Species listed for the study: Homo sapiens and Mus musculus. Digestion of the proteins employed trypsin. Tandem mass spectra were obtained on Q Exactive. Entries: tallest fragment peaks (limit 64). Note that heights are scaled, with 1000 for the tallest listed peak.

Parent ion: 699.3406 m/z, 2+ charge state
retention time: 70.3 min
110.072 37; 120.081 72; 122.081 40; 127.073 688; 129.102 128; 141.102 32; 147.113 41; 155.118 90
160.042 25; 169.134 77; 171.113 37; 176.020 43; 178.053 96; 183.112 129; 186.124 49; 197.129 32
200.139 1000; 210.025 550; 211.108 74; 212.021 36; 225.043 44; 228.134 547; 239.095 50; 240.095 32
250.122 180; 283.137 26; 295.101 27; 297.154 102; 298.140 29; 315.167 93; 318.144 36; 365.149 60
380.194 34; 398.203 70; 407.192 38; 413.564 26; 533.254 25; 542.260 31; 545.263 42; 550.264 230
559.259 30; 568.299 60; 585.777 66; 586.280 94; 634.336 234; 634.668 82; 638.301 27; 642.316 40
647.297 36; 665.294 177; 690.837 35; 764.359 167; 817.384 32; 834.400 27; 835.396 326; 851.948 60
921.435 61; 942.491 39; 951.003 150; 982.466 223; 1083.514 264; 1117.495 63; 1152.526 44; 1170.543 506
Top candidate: NLSTFAVDGKDCK, confident
Modified residues: none
Molecular formula: C59H96N16O21S
Calculated mass: 1396.6657 Da
Share of listed intensity explained: 61%
Measured neutral mass: 1396.667 Da
Peak annotations:
m/z 200.139: a2
m/z 228.134: b2
m/z 1170.543: y11
m/z 835.396: y8
m/z 1083.514: y10
m/z 550.264: y5
m/z 982.466: y9
m/z 250.122: y2
m/z 665.294: y6
m/z 764.359: y7
m/z 129.102: y1-H2O
m/z 297.154: b3-H2O
m/z 586.280: y11 2+ M+1
m/z 315.167: b3
m/z 211.108: b2-NH3
m/z 120.081: imm F
m/z 398.203: b4-H2O
m/z 585.777: y11 2+
m/z 365.149: y3
m/z 186.124: int GK
m/z 1152.526: y11-H2O
m/z 147.113: y1
m/z 642.316: y12 2+
m/z 407.192: int STFA
m/z 171.113: int AV
m/z 817.384: y8-H2O
m/z 542.260: y10 2+
m/z 298.140: b3-NH3
m/z 533.254: y10-H2O 2+